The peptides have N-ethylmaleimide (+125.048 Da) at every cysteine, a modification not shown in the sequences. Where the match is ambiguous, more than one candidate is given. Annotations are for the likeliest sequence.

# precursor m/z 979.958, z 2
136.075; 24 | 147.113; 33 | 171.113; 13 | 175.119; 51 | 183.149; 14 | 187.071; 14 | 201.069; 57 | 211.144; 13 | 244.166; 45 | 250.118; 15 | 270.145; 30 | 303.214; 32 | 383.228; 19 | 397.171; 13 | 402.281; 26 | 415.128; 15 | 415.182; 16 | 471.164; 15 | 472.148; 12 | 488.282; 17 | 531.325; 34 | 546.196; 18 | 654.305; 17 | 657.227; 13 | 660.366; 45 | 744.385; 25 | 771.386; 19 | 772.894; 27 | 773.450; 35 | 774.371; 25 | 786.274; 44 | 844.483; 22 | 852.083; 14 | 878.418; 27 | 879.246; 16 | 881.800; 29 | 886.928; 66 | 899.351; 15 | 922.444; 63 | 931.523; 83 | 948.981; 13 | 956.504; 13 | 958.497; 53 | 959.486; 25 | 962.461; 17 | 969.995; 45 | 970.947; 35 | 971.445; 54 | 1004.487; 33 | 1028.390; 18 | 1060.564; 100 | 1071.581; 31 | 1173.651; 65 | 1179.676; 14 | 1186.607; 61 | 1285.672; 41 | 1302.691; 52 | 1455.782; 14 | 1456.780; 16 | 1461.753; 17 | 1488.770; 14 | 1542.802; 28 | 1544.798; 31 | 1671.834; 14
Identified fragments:
mz,ion
147.113,y(1)
187.071,b(2)
303.214,y(2)
402.281,y(3)
415.128,b(3)
471.164,internal CGGQ
472.148,b(4)
531.325,y(4)
657.227,b(6)
660.366,y(5)
744.385,y(13)^2
772.894,y(14)^2
773.450,y(6)
786.274,b(7)
844.483,y(7)
878.418,y(15)-NH3^2
886.928,y(15)^2
899.351,b(8)
922.444,y(16)^2
931.523,y(8)
970.947,precursor-H2O^2
971.445,precursor-NH3^2
1028.390,b(9)
1060.564,y(9)
1173.651,y(10)
1285.672,y(11)-NH3
1302.691,y(11)
1544.798,y(14)
Interpretation: DACGGQELESALEEVRK
How sure: 99%
Modifications: only the fixed ones
Intensity explained: 54%
Bond coverage: 15 of 16
Precursor neutral mass: 1957.901 Da
Residues the ladder does not order: G5-Q6

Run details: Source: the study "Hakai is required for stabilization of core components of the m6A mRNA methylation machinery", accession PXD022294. The material is from Drosophila melanogaster. Recorded for this sample: strain: S2R+; material: cells; genotype: control knockdown (lacZ dsRNA). Protein digestion was performed with trypsin. Setup: Q Exactive Plus, HCD.